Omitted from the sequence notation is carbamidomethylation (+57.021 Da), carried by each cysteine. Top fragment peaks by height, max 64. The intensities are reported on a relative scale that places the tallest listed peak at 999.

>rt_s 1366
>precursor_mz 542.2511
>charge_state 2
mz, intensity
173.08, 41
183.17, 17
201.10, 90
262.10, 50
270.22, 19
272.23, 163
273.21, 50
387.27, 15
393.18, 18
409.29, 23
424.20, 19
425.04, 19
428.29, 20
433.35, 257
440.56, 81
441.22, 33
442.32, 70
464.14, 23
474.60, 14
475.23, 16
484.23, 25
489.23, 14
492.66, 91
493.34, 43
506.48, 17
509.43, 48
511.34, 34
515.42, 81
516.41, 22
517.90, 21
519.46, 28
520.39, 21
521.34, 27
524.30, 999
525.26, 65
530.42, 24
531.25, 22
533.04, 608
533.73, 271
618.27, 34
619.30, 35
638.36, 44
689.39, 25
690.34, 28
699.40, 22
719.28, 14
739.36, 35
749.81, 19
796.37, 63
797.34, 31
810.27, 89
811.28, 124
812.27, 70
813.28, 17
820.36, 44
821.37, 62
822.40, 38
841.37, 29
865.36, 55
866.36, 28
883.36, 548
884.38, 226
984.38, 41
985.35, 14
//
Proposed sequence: VTSGTNDFDK (0.99)
Chemical formula: C45H70N12O19; Calculated mass: 1082.4880 Da; Precursor mass error: -0.3 ppm; Cleavages seen: 8 of 9; Protein match: Tetraspanin (A0A8W8KQ10); Species: Magallana gigas
Identified fragments:
m/z 524.30: y_4
m/z 533.04: prec-H2O^2
m/z 883.36: y_8
m/z 433.35: y_8-H2O^2
m/z 884.38: y_8 isotope
m/z 492.66: y_9^2
m/z 201.10: b_2
m/z 442.32: y_8^2
m/z 525.26: y_4 isotope
m/z 796.37: y_7
m/z 865.36: y_8-H2O
m/z 262.10: y_2
m/z 638.36: y_5
m/z 173.08: a_2
m/z 984.38: y_9
m/z 822.40: b_8
m/z 739.36: y_6
m/z 797.34: y_7 isotope
m/z 409.29: y_3
m/z 428.29: b_5-H2O
m/z 985.35: y_9 isotope

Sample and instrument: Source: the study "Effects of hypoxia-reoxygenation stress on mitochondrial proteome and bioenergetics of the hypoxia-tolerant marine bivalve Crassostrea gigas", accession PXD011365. Sample from Magallana gigas. The sample: material: gill mitochondria; extract: phosphoprotein-enriched mitochondrial proteins. The proteins underwent trypsin digestion. Dissociation method: CID. Fragment m/z values are accurate only to about 0.5.